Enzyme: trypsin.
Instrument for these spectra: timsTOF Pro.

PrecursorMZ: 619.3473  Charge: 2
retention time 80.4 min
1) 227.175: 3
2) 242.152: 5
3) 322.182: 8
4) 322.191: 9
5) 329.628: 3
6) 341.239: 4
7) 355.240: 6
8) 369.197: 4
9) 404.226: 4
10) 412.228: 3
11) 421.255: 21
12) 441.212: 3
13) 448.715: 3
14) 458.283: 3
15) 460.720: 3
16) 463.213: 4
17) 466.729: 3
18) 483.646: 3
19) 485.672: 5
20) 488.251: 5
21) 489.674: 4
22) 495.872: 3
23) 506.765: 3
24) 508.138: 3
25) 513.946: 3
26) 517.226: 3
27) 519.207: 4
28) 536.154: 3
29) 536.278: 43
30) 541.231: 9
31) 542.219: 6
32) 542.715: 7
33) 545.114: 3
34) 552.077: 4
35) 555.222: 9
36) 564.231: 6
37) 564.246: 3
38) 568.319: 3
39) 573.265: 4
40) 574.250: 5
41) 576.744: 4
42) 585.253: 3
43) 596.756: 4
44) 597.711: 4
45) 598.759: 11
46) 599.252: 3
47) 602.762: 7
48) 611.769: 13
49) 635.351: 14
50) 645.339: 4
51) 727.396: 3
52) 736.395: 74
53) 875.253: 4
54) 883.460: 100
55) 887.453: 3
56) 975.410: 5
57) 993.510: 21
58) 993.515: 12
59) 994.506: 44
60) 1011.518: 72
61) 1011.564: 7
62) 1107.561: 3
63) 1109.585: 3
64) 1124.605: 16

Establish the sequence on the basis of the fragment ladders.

For the precursor at m/z 619.3473 in charge state 2+, the neutral mass is 1236.680 Da.

The y series goes from the C-terminus, and its starting value is water plus a proton (19.018):
y2 322.191: +303.173 = a gap, perhaps F + R
y3 421.255: +99.064 = V
y4 536.278: +115.023 = D
y5 635.351: +99.073 = V
y6 736.395: +101.044 = T
y7 883.460: +147.065 = F
y8 1011.518: +128.058 = Q
y9 1124.605: +113.087 = L/I
Whole peptide (MH+) minus the last y ion: 113.08 = L/I

b-ion ladder, read starting at the N-terminus, from a single proton (1.007):
b2 227.175: +226.168 = maybe L/I + L/I
b3 355.240: +128.065 = Q

What the steps support is LLQFTVDV[303.173]; they leave the rest open. Each L may be isoleucine.

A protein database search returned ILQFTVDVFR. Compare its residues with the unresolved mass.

Gap 303.173 -> FR (303.170)
The whole peptide comes to 1236.687 Da, against 1236.680 measured.

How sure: 0.99
Labelled peaks:
y2	322.191
y3	421.255
y4	536.278
y5	635.351
y6	736.395
y7	883.460
y8	1011.518
y9	1124.605
b2	227.175
b3	355.240
y3-NH3	404.226
y8-H2O	993.515
y8-NH3	994.506
y9-NH3	1107.561